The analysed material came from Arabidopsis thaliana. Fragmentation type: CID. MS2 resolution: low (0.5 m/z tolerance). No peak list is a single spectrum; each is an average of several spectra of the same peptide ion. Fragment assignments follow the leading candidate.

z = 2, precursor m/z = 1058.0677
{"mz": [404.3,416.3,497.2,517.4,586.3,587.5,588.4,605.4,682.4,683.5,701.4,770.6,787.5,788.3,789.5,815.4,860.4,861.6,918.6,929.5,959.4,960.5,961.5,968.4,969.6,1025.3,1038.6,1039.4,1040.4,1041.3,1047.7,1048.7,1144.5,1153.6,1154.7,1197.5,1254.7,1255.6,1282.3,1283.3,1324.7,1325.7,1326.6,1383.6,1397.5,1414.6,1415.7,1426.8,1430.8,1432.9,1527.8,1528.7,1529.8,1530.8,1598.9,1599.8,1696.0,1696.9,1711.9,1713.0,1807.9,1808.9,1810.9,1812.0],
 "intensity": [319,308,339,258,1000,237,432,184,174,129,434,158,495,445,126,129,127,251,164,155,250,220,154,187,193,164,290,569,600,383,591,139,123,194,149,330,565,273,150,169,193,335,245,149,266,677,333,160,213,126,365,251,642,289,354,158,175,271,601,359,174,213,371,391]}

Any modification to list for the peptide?
Yes, modified as follows: an iTRAQ 8-plex tag on the N-terminus and carbamidomethylation on C5.

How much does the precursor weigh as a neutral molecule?
2114.121 Da, obtained as 2 × (m/z − 1.00728).

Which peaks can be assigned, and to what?
416.3 y4; 586.3 y6; 815.4 y9; 929.5 y10; 1197.5 y13; 1254.7 y14; 1414.6 y15; 1527.8 y16; 1598.9 y17; 1711.9 y18; 404.3 b1; 517.4 b2; 588.4 b3; 861.6 b5; 918.6 b6; 1529.8 b13; 701.4 y7 or b4; 1397.5 y15-NH3 or b12-NH3; 587.5 y6 M+1; 1255.6 y14 M+1; 1415.7 y15 M+1; 1528.7 y16 M+1; 1530.8 b13 M+1; 1599.8 y17 M+1; 1713.0 y18 M+1

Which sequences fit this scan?
[+304.2054]-VLAIC[+57.0215]GPGNNGGDGLVAAR [confident]